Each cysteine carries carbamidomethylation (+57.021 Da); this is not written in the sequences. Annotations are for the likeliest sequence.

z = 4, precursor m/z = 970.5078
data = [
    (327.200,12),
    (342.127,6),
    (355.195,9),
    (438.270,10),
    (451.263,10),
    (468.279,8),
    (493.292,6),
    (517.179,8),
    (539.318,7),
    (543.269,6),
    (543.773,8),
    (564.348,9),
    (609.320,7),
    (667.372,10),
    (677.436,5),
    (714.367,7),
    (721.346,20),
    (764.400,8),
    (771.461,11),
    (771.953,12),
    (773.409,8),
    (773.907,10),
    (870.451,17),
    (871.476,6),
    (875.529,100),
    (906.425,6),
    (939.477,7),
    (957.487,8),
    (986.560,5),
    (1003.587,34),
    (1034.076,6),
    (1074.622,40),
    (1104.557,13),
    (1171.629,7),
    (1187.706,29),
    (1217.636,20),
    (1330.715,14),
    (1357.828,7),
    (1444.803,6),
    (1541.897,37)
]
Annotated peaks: no assignments
Interpretation: no confident match
Neutral mass: 3878.002 Da

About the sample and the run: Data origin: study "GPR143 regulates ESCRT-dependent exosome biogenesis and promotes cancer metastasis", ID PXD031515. The material is from Homo sapiens. The instrument was Q Exactive.